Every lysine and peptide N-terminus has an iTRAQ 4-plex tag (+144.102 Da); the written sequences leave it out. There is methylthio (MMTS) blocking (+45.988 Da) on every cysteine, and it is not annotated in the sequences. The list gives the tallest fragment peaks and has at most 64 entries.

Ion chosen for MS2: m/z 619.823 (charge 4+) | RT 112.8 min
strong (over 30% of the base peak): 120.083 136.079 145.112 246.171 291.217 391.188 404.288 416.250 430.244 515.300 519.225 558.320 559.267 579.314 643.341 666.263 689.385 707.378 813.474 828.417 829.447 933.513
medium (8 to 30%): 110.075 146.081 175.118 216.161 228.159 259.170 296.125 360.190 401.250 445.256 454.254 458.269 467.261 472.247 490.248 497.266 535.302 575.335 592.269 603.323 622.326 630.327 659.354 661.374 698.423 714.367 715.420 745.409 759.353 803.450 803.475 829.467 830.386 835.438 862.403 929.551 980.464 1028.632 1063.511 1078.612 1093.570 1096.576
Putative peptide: AKAGESTYFAVEVQQSGLFR [strong]
Monoisotopic mass: 2475.3002 Da
Explained intensity: 11%
Cleavages seen: 7 of 19
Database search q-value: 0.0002
Precursor neutral mass: 2475.263 Da
Residues the ladder does not order: A1-T7, A10-V13, S16-F19
Matched peaks:
175.12,y1
467.26,b7(2+)
579.31,y5
622.33,b9(2+)
707.38,y6
835.44,y7
933.51,b7
1096.58,b8

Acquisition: The sample was obtained from Acidithiobacillus ferrooxidans ATCC 53993. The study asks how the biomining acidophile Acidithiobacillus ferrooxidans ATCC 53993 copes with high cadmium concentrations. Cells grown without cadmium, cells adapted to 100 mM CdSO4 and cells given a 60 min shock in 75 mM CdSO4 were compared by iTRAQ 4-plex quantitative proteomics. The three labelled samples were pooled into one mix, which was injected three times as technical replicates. Conditions of this sample: strain: ATCC 53993; material: cells; itraq mix: control (114), adapted to 100 mM CdSO4 (115), 60 min shock in 75 mM CdSO4 (116). Digest: trypsin. Instrument of acquisition: TripleTOF 5600.